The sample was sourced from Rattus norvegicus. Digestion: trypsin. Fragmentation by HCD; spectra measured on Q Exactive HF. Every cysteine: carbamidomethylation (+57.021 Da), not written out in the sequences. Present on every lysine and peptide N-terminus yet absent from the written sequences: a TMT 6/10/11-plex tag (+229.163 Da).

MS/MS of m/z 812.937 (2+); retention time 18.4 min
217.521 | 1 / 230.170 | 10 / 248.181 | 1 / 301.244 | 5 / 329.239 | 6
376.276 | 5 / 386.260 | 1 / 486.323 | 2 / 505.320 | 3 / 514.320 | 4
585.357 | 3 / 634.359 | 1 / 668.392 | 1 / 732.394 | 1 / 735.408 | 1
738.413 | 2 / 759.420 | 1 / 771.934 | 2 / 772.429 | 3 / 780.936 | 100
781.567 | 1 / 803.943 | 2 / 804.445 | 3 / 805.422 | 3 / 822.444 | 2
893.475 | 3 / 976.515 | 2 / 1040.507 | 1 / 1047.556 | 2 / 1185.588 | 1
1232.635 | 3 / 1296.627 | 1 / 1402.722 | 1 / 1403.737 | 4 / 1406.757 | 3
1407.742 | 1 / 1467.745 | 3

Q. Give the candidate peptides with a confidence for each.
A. VGQAM(+15.99)ASTEEK, firm

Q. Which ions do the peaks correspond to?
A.
  376.28 y(1)
  505.32 y(2)
  634.36 y(3)
  735.41 y(4)
  822.44 y(5)
  893.48 y(6)
  1040.51 y(7)
  1296.63 y(10)
  329.24 b(1)
  386.26 b(2)
  514.32 b(3)
  585.36 b(4)
  732.39 b(5)
  805.42 y(5)-17
  976.52 y(7)-64
  1047.56 y(8)-64
  1232.64 y(10)-64
  668.39 b(5)-64
  1185.59 b(10)-64
  301.24 a(1)
  486.32 a(3)
  780.94 precursor-64(2+)
  230.17 intact tag

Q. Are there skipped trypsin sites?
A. There are none.

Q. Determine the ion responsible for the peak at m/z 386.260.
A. The peak at m/z 386.260 belongs to b(2), i.e. the first 2 residues (VG), charge 1+.